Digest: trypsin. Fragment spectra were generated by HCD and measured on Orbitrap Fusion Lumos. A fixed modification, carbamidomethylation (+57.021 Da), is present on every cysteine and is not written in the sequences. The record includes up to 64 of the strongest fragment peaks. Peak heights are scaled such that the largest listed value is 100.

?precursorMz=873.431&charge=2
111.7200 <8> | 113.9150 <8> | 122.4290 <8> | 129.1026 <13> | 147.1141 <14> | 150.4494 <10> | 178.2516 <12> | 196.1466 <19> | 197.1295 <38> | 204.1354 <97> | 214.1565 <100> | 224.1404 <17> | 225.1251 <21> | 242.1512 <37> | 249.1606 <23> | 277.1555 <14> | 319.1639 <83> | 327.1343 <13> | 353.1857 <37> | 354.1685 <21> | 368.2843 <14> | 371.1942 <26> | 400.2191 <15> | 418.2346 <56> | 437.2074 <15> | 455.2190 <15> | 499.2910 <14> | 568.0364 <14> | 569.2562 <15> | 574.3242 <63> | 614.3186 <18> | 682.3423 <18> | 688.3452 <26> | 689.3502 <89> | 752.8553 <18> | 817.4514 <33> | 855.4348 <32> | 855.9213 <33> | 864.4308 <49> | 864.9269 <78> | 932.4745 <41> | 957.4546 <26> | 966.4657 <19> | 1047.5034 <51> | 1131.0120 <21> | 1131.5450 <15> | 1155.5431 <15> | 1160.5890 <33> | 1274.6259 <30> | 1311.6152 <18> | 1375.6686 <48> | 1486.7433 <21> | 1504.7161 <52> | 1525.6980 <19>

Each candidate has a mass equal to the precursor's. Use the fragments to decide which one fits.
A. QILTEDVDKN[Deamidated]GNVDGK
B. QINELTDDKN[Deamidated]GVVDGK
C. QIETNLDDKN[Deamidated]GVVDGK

Select C (QIETNLDDKN[Deamidated]GVVDGK). Number of matched b and y ions: 7 for A, 12 for B and 17 for C.

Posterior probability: 99%
Explained peaks: 129.1026 y1-H2O; 147.1141 y1; 204.1354 y2; 214.1565 a2; 224.1404 b2-H2O; 225.1251 b2-NH3; 242.1512 b2; 319.1639 y3; 353.1857 b3-H2O; 354.1685 b3-NH3; 371.1942 b3; 400.2191 y4-H2O; 418.2346 y4; 455.2190 b4-NH3; 499.2910 y5-H2O; 569.2562 b5-NH3; 574.3242 y6; 682.3423 b6-NH3; 688.3452 y13++; 689.3502 y7; 752.8553 y14++; 817.4514 y8; 864.4308 p-H2O++; 864.9269 p-NH3++; 932.4745 y9; 1047.5034 y10; 1160.5890 y11; 1274.6259 y12; 1311.6152 b12-NH3; 1375.6686 y13; 1504.7161 y14; 1525.6980 b14-NH3